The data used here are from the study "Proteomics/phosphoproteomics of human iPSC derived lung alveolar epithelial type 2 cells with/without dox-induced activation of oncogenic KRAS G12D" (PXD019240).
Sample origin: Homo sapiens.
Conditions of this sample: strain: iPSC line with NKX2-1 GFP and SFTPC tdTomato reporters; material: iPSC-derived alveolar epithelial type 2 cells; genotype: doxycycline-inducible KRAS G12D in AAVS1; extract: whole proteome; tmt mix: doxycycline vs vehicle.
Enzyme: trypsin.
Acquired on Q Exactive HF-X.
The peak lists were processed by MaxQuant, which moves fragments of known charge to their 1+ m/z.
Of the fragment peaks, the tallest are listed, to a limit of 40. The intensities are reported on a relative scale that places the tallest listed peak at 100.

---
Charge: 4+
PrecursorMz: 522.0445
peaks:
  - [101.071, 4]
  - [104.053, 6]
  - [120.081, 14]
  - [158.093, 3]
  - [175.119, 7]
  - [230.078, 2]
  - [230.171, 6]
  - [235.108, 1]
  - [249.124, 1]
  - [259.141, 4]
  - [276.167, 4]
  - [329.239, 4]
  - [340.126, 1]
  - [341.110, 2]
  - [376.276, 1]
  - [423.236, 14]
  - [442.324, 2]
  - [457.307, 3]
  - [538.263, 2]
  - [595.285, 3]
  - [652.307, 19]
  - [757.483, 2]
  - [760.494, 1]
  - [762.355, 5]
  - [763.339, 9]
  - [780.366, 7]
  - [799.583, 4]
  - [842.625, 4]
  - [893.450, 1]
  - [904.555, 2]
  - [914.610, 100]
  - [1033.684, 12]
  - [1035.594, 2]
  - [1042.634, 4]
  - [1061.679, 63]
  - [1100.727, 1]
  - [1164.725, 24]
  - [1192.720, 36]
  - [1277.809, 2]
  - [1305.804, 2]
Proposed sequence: (tmt)-VIK(tmt)DFMIQGGDFTR 99%
Elemental formula: C89[13C]8H155N21[15N]2O25S
Calculated mass: 2084.1494 Da
Mass error: -0.3 ppm
Explained intensity: 93%
Bonds covered: 13 of 13
Protein's organism: Homo sapiens
Neutral mass: 2084.149 Da
Annotated peaks: b4 (914.610) | b5 (1061.679) | b6 (1192.720) | a6 (1164.725) | y6 (652.307) | imm. F (120.081) | y3 (423.236) | a5 (1033.684) | y7-NH3 (763.339) | y1 (175.119) | y7 (780.366) | tag ion (230.171) | imm. M (104.053) | y7-H2O (762.355) | imm. Q (101.071) | b3 (799.583) | y2-NH3 (259.141) | y2 (276.167) | b1 (329.239) | y5 (595.285) | y1-NH3 (158.093) | b7 (1305.804) | a7 (1277.809) | y4 (538.263) | internal-GGD (230.078) | b2 (442.324) | internal-FT (249.124) | y8 (893.450)